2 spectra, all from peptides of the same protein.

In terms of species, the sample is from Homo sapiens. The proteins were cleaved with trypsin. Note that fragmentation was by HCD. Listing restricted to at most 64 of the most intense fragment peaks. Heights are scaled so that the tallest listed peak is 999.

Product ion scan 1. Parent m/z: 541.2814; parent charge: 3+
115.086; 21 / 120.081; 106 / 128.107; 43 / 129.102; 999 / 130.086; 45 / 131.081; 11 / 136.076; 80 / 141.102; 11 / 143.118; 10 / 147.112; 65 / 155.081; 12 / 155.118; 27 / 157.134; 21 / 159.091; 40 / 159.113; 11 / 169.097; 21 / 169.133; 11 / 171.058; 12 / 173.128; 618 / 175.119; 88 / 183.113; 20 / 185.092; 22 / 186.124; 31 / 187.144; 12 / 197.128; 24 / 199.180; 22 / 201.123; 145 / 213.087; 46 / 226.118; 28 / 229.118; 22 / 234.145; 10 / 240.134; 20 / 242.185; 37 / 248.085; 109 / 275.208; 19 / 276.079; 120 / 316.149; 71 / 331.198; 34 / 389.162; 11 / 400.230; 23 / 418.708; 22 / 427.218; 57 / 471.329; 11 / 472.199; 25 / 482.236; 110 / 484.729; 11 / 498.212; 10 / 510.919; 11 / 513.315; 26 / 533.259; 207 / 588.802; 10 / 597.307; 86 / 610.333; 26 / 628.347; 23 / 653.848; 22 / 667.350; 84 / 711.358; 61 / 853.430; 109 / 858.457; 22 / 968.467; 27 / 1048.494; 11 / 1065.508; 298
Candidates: {"TVDLKPDWGKGYSR": "99%"}
Identified fragments: 136.076 = immonium Y | 159.091 = immonium W | 173.128 = a2 | 175.119 = y1 | 183.113 = b2-18 | 185.092 = internal-PD-28 | 186.124 = internal-GK | 201.123 = b2 | 213.087 = internal-PD | 229.118 = internal-DL | 242.185 = internal-LK | 316.149 = b3 | 418.708 = y7-17(2+) | 427.218 = y7(2+) | 482.236 = y4 | 484.729 = y8(2+) | 533.259 = y9(2+) | 597.307 = y10(2+) | 610.333 = y5 | 653.848 = y11(2+) | 667.350 = y6 | 711.358 = y12(2+) | 853.430 = y7 | 1065.508 = y9

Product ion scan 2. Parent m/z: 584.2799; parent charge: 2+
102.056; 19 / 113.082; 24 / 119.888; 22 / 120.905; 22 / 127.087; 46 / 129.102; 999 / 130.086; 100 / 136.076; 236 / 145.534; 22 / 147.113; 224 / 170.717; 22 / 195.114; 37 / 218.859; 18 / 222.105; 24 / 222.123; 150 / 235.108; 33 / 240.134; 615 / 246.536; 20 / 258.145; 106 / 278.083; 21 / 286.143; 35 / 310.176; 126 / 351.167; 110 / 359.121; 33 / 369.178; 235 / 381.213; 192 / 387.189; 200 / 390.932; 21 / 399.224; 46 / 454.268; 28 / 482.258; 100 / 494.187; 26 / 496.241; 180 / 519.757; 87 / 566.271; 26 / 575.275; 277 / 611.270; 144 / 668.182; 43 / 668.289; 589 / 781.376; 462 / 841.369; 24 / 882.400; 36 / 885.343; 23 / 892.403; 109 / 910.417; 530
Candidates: {"EKELGN(+0.98)DAYK": "99%"}
Identified fragments: 102.056 = a1 | 129.102 = y1-18 | 130.086 = y1-17 | 136.076 = immonium Y | 147.113 = y1 | 235.108 = internal-AY | 240.134 = b2-18 | 258.145 = b2 | 286.143 = internal-LGN(+0.98) | 310.176 = y2 | 359.121 = internal-GN(+0.98)DA | 369.178 = b3-18 | 381.213 = y3 | 387.189 = b3 | 482.258 = b4-18 | 496.241 = y4 | 519.757 = y9(2+) | 575.275 = p-18(2+) | 611.270 = y5 | 668.289 = y6 | 781.376 = y7 | 892.403 = y8-18 | 910.417 = y8

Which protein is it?
Stress-induced-phosphoprotein 1 (STIP1, P31948).

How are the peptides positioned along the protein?
TVDLKPDWGKGYSR (64-77), EKELGNDAYK (228-237).

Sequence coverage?
4% (24 of 543 residues).